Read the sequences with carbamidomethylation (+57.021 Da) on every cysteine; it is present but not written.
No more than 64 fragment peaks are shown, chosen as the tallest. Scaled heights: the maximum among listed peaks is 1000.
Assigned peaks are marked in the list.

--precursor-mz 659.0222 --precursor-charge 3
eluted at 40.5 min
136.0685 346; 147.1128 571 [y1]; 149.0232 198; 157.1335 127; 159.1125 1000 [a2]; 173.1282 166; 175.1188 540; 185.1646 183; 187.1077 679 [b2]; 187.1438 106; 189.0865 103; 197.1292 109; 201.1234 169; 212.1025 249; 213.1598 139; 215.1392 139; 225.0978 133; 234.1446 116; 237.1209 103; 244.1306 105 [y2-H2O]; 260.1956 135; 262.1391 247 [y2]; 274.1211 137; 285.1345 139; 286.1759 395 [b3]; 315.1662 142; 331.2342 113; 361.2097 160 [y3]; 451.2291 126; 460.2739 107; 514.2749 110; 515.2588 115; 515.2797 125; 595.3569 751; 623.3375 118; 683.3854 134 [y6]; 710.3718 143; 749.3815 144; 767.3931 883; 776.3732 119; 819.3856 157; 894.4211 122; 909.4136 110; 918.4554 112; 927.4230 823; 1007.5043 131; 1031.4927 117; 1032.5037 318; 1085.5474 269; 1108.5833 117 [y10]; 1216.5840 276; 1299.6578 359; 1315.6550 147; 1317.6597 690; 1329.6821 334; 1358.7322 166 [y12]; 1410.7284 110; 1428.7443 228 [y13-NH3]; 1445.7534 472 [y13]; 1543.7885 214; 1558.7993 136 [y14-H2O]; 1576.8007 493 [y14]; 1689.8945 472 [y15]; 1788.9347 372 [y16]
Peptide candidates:
1. SVVLMSHLGRPDGHKVDK [99%]
PTMs: none; Monoisotopic mass: 1974.0469 Da; Precursor mass error: -1.1 ppm; Matched intensity: 35%; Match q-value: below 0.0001; Source protein: Phosphoglycerate kinase (PGK, P41759); Protein positions: 56-73; Organism: Schistosoma mansoni; Observed mass: 1974.045 Da

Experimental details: Sample origin: Schistosoma mansoni. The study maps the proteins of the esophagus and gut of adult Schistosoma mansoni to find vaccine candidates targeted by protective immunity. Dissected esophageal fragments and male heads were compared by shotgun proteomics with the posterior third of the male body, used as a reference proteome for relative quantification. Proteolysis: trypsin.